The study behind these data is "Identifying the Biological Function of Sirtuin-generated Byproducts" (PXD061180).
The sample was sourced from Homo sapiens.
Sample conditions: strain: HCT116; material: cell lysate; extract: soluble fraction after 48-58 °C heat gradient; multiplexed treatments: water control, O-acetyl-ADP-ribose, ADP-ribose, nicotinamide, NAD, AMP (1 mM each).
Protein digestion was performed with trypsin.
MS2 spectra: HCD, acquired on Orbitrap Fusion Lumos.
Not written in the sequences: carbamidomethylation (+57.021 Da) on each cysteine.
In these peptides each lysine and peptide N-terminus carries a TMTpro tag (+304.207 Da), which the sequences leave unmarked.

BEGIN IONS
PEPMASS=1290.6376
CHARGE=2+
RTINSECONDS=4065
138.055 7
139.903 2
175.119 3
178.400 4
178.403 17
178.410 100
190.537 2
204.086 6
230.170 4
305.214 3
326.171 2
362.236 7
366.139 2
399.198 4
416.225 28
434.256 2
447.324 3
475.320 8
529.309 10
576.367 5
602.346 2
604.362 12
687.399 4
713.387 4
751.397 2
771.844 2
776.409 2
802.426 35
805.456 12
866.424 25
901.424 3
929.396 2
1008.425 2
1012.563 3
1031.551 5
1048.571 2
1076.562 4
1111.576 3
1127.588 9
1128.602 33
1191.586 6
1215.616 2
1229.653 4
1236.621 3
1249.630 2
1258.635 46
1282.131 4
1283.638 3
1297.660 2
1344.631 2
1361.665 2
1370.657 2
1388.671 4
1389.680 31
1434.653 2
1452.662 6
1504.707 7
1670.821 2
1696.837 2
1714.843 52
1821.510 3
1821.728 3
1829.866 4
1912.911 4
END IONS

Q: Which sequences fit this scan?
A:
1) GLEM[Oxidation]DPIDCTPPEYILPGSR - high

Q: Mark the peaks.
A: y15 (1714.843); precursor-64^2+ (1258.635); b5-64 (802.426); y10 (1128.602); y12 (1389.680); y4 (416.225); b5 (866.424); b3 (604.362); y7 (805.456); y5 (529.309); b8-64 (1127.588); b2 (475.320); y13 (1504.707); b1 (362.236); b8 (1191.586); b10 (1452.662); a3 (576.367); y9 (1031.551); b10-64 (1388.671); y4-17 (399.198); b4-64 (687.399); b7 (1076.562); y11 (1229.653); y16 (1829.866); y17-64 (1912.911); int PPEYIL (713.387); precursor-17^2+ (1282.131); b7-64 (1012.563); cleaved tag (305.214); a2 (447.324); y10-17 (1111.576); y1 (175.119); a7 (1048.571); int DPI (326.171); b4 (751.397); y15-18 (1696.837); b10-18 (1434.653)

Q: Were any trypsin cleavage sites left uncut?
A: The peptide contains none.

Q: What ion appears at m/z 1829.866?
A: The annotation at m/z 1829.866 is y16, which stands for the last 16 residues (DPIDCTPPEYILPGSR), charge 1+.

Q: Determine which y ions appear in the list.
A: y1, y4, y5, y7, y9, y10, y11, y12, y13, y15 and y16.

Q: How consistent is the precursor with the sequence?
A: Computed m/z 1290.6359, giving +1.3 ppm error.